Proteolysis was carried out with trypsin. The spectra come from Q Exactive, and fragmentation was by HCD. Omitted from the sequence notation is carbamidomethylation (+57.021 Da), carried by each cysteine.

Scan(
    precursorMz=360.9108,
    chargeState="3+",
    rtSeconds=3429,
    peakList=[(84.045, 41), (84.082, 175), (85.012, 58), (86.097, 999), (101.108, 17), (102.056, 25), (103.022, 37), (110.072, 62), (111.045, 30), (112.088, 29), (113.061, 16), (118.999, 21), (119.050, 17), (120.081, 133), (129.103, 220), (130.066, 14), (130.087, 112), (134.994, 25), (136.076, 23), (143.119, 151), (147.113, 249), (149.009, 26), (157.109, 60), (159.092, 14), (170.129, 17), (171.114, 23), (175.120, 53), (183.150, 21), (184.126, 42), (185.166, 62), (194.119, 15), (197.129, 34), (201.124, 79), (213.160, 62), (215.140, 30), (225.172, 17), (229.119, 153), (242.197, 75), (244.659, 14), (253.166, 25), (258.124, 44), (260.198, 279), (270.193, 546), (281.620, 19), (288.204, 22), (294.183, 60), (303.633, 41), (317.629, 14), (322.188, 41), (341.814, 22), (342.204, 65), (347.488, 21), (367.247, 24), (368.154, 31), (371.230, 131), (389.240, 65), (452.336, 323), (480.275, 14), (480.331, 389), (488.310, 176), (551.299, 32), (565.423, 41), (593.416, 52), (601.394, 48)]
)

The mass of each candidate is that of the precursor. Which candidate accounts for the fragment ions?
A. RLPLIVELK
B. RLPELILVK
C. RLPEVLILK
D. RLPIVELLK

A, RLPLIVELK. Matched fragment ions of the b and y series: 11 for A, 4 for B, 5 for C and 7 for D.

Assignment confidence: 99%
Ions assigned:
m/z 84.05: imm. E-H2O
m/z 84.08: imm. K-NH3
m/z 86.10: imm. L/I
m/z 101.11: imm. K
m/z 102.06: imm. E
m/z 112.09: imm. R-NH3
m/z 129.10: y1-H2O
m/z 130.09: y1-NH3
m/z 147.11: y1
m/z 175.12: b3-H2O^2
m/z 184.13: b3^2
m/z 185.17: internal-IV-CO
m/z 201.12: internal-VE-CO
m/z 213.16: internal-IV
m/z 229.12: internal-VE
m/z 242.20: a2
m/z 244.66: y4^2
m/z 253.17: b2-NH3
m/z 260.20: y2
m/z 270.19: b2
m/z 288.20: b5-H2O^2
m/z 342.20: internal-IVE
m/z 367.25: b3
m/z 371.23: y3-H2O
m/z 389.24: y3
m/z 452.34: a4
m/z 480.33: b4
m/z 488.31: y4
m/z 565.42: a5
m/z 593.42: b5
m/z 601.39: y5